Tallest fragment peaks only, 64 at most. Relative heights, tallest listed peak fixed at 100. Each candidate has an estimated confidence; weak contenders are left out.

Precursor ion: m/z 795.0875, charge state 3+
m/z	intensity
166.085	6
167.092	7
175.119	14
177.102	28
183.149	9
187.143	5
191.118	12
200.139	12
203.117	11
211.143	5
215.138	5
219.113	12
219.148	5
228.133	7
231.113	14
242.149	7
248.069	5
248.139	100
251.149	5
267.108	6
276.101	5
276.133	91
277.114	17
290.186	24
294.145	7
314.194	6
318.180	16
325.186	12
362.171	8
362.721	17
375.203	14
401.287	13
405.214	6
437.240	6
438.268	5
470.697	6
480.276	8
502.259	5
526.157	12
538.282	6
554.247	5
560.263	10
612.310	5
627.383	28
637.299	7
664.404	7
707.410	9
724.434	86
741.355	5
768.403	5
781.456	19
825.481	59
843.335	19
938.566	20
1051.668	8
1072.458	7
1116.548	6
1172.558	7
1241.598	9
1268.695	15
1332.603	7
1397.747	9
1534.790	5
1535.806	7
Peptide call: [+57.0215]-AFVFDVLHEGC[+57.0215]LITPPELLR
Certainty: moderate, 70%
Close rivals: none of these - very weak, 30%
Marked peaks:
175.119  y1
401.287  y3
627.383  y5
314.194  y5++
724.434  y6
362.721  y6++
825.481  y7
938.566  y8
1268.695  y11
1397.747  y12
1534.790  y13
276.133  b2
375.203  b3
637.299  b5
1332.603  b11
707.410  y6-NH3
248.139  a2
187.143  internal IT-CO
215.138  internal IT
251.149  internal LH
267.108  internal HE
362.171  internal VFD
437.240  internal PPEL
1535.806  y13 M+1

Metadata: Digestion was done with trypsin. The fragments were produced by HCD.